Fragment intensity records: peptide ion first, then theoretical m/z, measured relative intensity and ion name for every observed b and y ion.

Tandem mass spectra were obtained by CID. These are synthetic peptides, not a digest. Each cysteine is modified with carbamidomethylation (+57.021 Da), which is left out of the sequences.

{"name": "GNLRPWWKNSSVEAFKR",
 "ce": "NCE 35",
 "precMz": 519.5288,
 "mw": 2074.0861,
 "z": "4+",
 "peak_list": [[1425.739,3,"b_12"],[1038.563,67,"b_8"],[1037.537,31,"y_9"],[923.495,38,"y_8"],[910.468,740,"b_7"],[836.462,130,"y_7"],[817.926,60,"y_13 2+"],[813.413,75,"b_14 2+"],[777.894,422,"b_13 2+"],[769.399,171,"y_12 2+"],[749.430,166,"y_6"],[724.389,379,"b_6"],[713.373,369,"b_12 2+"],[673.362,99,"y_16 3+"],[663.839,527,"b_11 2+"],[650.362,944,"y_5"],[635.348,999,"y_15 3+"],[634.332,72,"b_16 3+"],[620.323,109,"b_10 2+"],[597.653,294,"y_14 3+"],[583.320,753,"y_10 2+"],[576.807,162,"b_9 2+"],[545.619,313,"y_13 3+"],[542.611,118,"b_14 3+"],[538.310,22,"b_5"],[521.319,6,"y_4"],[519.785,4,"b_8 2+"],[519.272,4,"y_9 2+"],[513.269,434,"y_12 3+"],[462.251,434,"y_8 2+"],[455.738,252,"b_7 2+"],[451.242,314,"y_11 3+"],[450.282,563,"y_3"],[441.257,626,"b_4"],[418.735,384,"y_7 2+"],[389.216,195,"y_10 3+"],[375.219,100,"y_6 2+"],[362.698,37,"b_6 2+"],[346.517,11,"y_9 3+"],[325.685,168,"y_5 2+"],[308.503,23,"y_8 3+"],[303.214,312,"y_2"],[285.156,80,"b_3"],[261.163,597,"y_4 2+"],[225.645,115,"y_3 2+"],[221.132,4,"b_4 2+"],[175.119,242,"y_1"],[172.072,84,"b_2"],[152.111,3,"y_2 2+"]]}

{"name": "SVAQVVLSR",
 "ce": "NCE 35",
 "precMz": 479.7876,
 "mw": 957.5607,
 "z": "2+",
 "peak_list": [[871.536,1,"y_8"],[784.456,47,"b_8"],[772.468,999,"y_7"],[701.430,268,"y_6"],[697.424,170,"b_7"],[584.340,194,"b_6"],[573.372,599,"y_5"],[485.272,177,"b_5"],[474.303,271,"y_4"],[436.272,17,"y_8 2+"],[386.737,777,"y_7 2+"],[375.235,464,"y_3"],[351.219,63,"y_6 2+"],[287.190,2,"y_5 2+"],[262.151,378,"y_2"],[258.145,126,"b_3"],[237.655,1,"y_4 2+"],[187.108,302,"b_2"],[175.119,70,"y_1"]]}

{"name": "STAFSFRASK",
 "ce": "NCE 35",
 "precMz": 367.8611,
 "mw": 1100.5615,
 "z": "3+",
 "peak_list": [[868.431,1,"b_8"],[842.452,1,"y_7"],[695.383,4,"y_6"],[608.352,1,"y_5"],[507.772,70,"y_9 2+"],[494.225,10,"b_5"],[478.235,17,"b_9 2+"],[461.283,3,"y_4"],[457.248,999,"y_8 2+"],[434.719,3,"b_8 2+"],[421.730,161,"y_7 2+"],[407.193,7,"b_4"],[399.201,1,"b_7 2+"],[348.195,37,"y_6 2+"],[305.182,8,"y_3"],[304.679,8,"y_5 2+"],[260.124,11,"b_3"],[234.145,3,"y_2"],[231.145,1,"y_4 2+"],[189.087,174,"b_2"],[153.095,1,"y_3 2+"],[147.113,8,"y_1"]]}

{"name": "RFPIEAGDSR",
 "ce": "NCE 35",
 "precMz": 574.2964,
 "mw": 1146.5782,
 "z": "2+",
 "peak_list": [[991.484,119,"y_9"],[973.474,42,"b_9"],[886.442,999,"b_8"],[844.416,128,"y_8"],[771.415,21,"b_7"],[747.363,18,"y_7"],[714.393,27,"b_6"],[643.356,166,"b_5"],[634.279,25,"y_6"],[514.314,38,"b_4"],[505.237,141,"y_5"],[496.246,14,"y_9 2+"],[487.241,20,"b_9 2+"],[443.725,4,"b_8 2+"],[434.199,6,"y_4"],[422.712,12,"y_8 2+"],[401.230,12,"b_3"],[386.211,3,"b_7 2+"],[377.178,5,"y_3"],[374.185,5,"y_7 2+"],[322.182,2,"b_5 2+"],[304.177,32,"b_2"],[262.151,554,"y_2"],[253.122,2,"y_5 2+"],[175.119,19,"y_1"]]}

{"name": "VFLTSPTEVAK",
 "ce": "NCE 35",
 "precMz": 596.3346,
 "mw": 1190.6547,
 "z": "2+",
 "peak_list": [[1092.594,29,"y_10"],[1045.556,37,"b_10"],[974.519,52,"b_9"],[945.525,999,"y_9"],[875.451,14,"b_8"],[832.441,959,"y_8"],[746.408,6,"b_7"],[731.393,677,"y_7"],[645.361,105,"b_6"],[644.361,514,"y_6"],[548.308,109,"b_5"],[547.309,89,"y_5"],[473.266,153,"y_9 2+"],[461.276,240,"b_4"],[446.261,7,"y_4"],[416.724,32,"y_8 2+"],[366.200,4,"y_7 2+"],[360.228,236,"b_3"],[322.684,2,"y_6 2+"],[317.218,20,"y_3"],[274.158,1,"y_5 2+"],[247.144,480,"b_2"],[218.150,24,"y_2"]]}

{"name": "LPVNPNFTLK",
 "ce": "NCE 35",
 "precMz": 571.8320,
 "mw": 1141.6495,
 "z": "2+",
 "peak_list": [[1029.573,51,"y_9"],[996.551,31,"b_9"],[932.520,265,"y_8"],[883.467,22,"b_8"],[833.452,442,"y_7"],[782.420,15,"b_7"],[719.409,490,"y_6"],[635.351,7,"b_6"],[622.356,13,"y_5"],[521.308,5,"b_5"],[515.290,999,"y_9 2+"],[508.313,15,"y_4"],[466.764,15,"y_8 2+"],[424.255,97,"b_4"],[417.229,10,"y_7 2+"],[361.245,20,"y_3"],[360.208,13,"y_6 2+"],[310.213,43,"b_3"],[260.197,11,"y_2"],[211.144,52,"b_2"]]}

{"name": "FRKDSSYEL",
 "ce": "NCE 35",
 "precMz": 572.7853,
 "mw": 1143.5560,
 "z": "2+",
 "peak_list": [[1013.469,50,"b_8"],[997.495,2,"y_8"],[884.426,289,"b_7"],[841.394,25,"y_7"],[721.363,61,"b_6"],[713.299,2,"y_6"],[634.331,40,"b_5"],[598.272,16,"y_5"],[547.299,139,"b_4"],[511.240,18,"y_4"],[507.238,999,"b_8 2+"],[499.251,22,"y_8 2+"],[442.717,89,"b_7 2+"],[432.272,54,"b_3"],[424.208,24,"y_3"],[421.201,4,"y_7 2+"],[361.185,10,"b_6 2+"],[317.669,7,"b_5 2+"],[304.177,57,"b_2"],[274.153,5,"b_4 2+"],[261.145,24,"y_2"]]}

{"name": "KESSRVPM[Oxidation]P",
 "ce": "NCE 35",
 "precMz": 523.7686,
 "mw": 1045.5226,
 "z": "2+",
 "peak_list": [[931.467,51,"b_8"],[918.435,433,"y_8"],[789.392,411,"y_7"],[784.431,42,"b_7"],[702.360,95,"y_6"],[687.378,227,"b_6"],[615.328,51,"y_5"],[588.310,55,"b_5"],[466.237,999,"b_8 2+"],[459.227,108,"y_4"],[432.209,29,"b_4"],[395.200,24,"y_7 2+"],[392.719,34,"b_7 2+"],[360.159,155,"y_3"],[345.177,30,"b_3"],[344.193,13,"b_6 2+"],[308.168,7,"y_5 2+"],[263.106,27,"y_2"],[258.145,41,"b_2"]]}